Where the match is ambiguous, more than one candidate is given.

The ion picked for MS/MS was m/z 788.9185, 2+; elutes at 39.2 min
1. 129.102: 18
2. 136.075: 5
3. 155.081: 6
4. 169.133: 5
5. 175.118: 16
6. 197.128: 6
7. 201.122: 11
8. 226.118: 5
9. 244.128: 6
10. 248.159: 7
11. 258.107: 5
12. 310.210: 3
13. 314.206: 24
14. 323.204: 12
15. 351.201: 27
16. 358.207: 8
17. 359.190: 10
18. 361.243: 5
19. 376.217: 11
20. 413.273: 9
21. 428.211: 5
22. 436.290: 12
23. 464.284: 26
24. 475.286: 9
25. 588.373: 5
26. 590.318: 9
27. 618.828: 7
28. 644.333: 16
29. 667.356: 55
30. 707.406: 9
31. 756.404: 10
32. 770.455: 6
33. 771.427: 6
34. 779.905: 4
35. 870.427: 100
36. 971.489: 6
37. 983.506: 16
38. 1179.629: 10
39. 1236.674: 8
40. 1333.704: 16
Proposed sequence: KDPGPVIPEPEKDR, near certain
Mods: none; Chemical formula: C69H113N19O23; Calculated monoisotopic mass: 1575.8257 Da; Explained intensity: 64%; Bond coverage: 7 of 13; Source protein: Microtubule-associated protein 6 (Map6, Q7TSJ2); Residues: 717-730; Taxon: Mus musculus; Neutral mass: 1575.822 Da
Peak assignments: 155.08: internal-PG; 169.13: internal-PV-28; 175.12: y1; 197.13: internal-PV; 226.12: b2-18; 244.13: b2; 310.21: internal-PVI; 351.20: internal-PGPV; 464.28: internal-PGPVI; 590.32: y10^2+; 618.83: y11^2+; 644.33: y5; 667.36: y12^2+; 707.41: b7; 779.91: precursor-18^2+; 870.43: y7; 983.51: y8; 1179.63: y10; 1333.70: y12

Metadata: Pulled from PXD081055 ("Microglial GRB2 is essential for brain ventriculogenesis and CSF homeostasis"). Organism: Mus musculus. The study asks how loss of the adaptor protein GRB2 in microglia affects brain development and cerebrospinal fluid homeostasis. Whole brains from control (Grb2 fl/fl) mice and hydrocephalic mice with microglia-specific Grb2 deletion (Cx3cr1-Cre Grb2 fl/fl) were compared by label-free proteomics. Sample details: material: whole brain; genotype: wild type (Grb2 fl/fl control). Digestion enzyme: trypsin. Spectra were recorded on Q Exactive Plus using HCD fragmentation.